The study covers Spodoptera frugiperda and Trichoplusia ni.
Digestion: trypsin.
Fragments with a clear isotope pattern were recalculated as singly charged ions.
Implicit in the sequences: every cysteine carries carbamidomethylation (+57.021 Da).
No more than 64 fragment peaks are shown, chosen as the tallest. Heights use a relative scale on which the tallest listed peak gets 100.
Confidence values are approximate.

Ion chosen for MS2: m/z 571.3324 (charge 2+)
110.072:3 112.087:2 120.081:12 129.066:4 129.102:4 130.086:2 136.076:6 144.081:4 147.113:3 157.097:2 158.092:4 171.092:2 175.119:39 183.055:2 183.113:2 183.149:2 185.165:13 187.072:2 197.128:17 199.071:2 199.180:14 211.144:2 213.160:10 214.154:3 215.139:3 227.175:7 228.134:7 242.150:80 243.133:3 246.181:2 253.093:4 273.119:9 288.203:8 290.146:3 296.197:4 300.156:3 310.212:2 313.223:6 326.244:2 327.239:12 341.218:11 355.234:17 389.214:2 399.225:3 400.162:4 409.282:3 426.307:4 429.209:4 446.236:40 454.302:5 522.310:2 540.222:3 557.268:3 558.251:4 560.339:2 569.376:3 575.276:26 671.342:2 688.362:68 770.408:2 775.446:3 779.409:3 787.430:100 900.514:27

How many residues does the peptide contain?
Peptide length = 11 residues.

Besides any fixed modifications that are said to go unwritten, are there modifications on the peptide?
Nope.

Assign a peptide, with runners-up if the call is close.
GALIVIEGVDR (prob. 99%)

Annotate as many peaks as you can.
- R-NH3 immonium, 112.087
- b2, 129.066
- GV-CO internal, 129.102
- GV internal, 157.097
- y1-NH3, 158.092
- y1, 175.119
- IV-CO internal, 185.165
- EG internal, 187.072
- LI-CO internal, 199.180
- IV internal, 213.160
- a3, 214.154
- IE-CO internal, 215.139
- LI internal, 227.175
- b3, 242.150
- IE internal, 243.133
- y2-NH3, 273.119
- y2, 290.146
- IEG internal, 300.156
- LIV internal, 326.244
- a4, 327.239
- b4, 355.234
- y3, 389.214
- VIEG internal, 399.225
- a5, 426.307
- y4-NH3, 429.209
- y4, 446.236
- b5, 454.302
- y5-H2O, 557.268
- y5-NH3, 558.251
- y5, 575.276
- y6-NH3, 671.342
- y6, 688.362
- y7-NH3, 770.408
- y7, 787.430
- y8, 900.514

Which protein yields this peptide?
Thymidylate kinase (LOC118281775, A0A9R0F413, Spodoptera frugiperda), residues 4 to 14 (not unique: other genes encoding it, 2).

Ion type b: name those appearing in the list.
b2, b3, b4 and b5.